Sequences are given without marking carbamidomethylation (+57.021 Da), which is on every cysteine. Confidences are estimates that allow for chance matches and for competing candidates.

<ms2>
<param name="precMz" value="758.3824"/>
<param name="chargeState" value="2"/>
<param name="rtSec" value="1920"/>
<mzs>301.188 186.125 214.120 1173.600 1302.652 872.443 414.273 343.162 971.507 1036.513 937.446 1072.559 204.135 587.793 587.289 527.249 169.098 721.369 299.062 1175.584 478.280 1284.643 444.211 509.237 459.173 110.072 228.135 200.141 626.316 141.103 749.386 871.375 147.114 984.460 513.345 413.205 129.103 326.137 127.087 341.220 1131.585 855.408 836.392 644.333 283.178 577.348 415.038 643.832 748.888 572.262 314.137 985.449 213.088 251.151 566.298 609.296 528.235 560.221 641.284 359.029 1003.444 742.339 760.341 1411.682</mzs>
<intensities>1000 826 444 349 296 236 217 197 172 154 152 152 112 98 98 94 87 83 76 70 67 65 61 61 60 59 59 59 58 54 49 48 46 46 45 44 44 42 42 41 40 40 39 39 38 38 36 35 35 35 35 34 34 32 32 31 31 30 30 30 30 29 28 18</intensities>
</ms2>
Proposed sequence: NVETTVDEDVLPGK
Reliability: high
Not ruled out: none close
Chemical formula: C64H106N16O26 | Precursor mass error: +2.5 ppm | Cleavages seen: 10 of 13 | Protein match: Glycoprotein integral membrane protein 1 (GINM1, Q9NU53) | Protein positions: 211-224 | Taxon: Homo sapiens | Neutral mass: 1514.750 Da
Peak assignments:
129.103	y_1-H2O
147.114	y_1
186.125	a_2
204.135	y_2
214.120	b_2
283.178	y_3-H2O
301.188	y_3
326.137	b_3-NH3
343.162	b_3
414.273	y_4
444.211	b_4
459.173	int VDED
513.345	y_5
527.249	b_5-H2O
528.235	b_5-NH3
626.316	b_6-H2O
644.333	b_6
742.339	b_7-NH3
749.386	p-H2O++
855.408	y_8-NH3
871.375	b_8-NH3
872.443	y_8
971.507	y_9
1072.559	y_10
1173.600	y_11
1284.643	y_12-H2O
1302.652	y_12

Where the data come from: Sample source (organism): Homo sapiens. Proteins were cut into peptides with trypsin. Dissociation method: HCD.